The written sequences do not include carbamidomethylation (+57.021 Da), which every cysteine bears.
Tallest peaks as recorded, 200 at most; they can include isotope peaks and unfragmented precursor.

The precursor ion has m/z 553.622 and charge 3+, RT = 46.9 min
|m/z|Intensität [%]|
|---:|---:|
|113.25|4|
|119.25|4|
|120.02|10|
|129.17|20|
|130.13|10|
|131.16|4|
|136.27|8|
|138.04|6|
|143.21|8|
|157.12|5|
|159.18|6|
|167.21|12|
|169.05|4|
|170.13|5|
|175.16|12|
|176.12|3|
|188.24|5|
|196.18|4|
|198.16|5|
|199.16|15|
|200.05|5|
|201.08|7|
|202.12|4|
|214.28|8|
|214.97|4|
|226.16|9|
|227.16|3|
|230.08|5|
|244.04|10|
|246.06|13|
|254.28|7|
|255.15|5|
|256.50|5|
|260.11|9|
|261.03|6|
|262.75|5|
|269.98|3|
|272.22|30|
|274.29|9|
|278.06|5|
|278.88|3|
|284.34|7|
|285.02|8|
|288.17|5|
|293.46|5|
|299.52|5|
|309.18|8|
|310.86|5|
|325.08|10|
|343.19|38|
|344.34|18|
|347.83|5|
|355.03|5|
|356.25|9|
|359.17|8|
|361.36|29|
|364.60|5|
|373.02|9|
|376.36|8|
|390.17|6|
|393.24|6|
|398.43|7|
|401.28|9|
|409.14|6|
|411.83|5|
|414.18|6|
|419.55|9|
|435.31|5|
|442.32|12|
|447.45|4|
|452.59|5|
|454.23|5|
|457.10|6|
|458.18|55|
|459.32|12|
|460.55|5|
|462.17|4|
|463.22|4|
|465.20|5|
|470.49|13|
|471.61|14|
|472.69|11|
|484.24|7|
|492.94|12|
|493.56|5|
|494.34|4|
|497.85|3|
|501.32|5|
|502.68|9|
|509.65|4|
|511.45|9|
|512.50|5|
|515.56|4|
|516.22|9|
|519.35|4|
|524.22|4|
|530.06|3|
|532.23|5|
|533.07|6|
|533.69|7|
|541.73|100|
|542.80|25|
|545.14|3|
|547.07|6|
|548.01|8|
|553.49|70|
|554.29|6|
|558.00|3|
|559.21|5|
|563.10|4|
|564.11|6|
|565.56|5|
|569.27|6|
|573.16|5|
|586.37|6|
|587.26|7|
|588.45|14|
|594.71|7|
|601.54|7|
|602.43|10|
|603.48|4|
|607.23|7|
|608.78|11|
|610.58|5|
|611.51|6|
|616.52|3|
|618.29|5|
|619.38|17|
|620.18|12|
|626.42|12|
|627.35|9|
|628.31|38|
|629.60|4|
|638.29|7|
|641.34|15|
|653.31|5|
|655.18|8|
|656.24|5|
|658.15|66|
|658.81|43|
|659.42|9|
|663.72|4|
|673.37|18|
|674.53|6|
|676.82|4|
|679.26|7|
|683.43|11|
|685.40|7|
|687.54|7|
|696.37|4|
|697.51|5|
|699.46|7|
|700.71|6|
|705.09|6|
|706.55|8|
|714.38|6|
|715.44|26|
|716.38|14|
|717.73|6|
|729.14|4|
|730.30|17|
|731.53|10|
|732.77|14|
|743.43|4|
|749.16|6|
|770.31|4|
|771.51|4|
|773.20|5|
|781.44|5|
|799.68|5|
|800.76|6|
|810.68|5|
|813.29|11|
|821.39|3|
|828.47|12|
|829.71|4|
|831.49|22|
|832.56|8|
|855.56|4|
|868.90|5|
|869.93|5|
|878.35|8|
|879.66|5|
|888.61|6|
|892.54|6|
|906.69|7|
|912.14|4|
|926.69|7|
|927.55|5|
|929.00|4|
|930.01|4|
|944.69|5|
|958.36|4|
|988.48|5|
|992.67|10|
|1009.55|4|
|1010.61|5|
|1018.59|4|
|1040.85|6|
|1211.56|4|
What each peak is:
mz,ion
175.16,y(1) +R
272.22,y(2) +P
401.28,y(3) +E
458.18,y(4) +G
586.37,y(5) +Q
673.37,y(6) +S
730.30,y(7) +G
831.49,y(8) +T
658.81,y(12)++
244.04,b(2) +DK
343.19,b(3) +V
442.32,b(4) +V
602.43,b(5) +C
715.44,b(6) +L
828.47,b(7) +L
226.16,b(2)-H2O
459.32,y(4) iso1
603.48,b(5) iso1
674.53,y(6) iso1
716.38,b(6) iso1
832.56,y(8) iso1
Rank 1: DKVVCLLTGSQGEPR
Confidence: very high, 99%
Lower-ranked matches: -
PTMs: only the fixed ones
Chemical formula: C69H119N21O24S
Calculated mass: 1657.8458 Da
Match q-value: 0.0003
Measured neutral mass: 1657.844 Da
Order taken from the database: D1-K2

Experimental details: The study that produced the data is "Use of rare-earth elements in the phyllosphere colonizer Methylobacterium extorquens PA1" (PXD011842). Taxonomy: Methylorubrum extorquens PA1. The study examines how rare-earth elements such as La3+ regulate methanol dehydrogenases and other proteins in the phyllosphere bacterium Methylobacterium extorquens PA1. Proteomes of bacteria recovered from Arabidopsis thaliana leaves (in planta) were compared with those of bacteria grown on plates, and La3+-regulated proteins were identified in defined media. Enzymatic digestion was performed using trypsin. The mass spectrometer used was Orbitrap Fusion, with HCD as the fragmentation method. Low-resolution MS/MS; allow 0.5 m/z on fragment masses.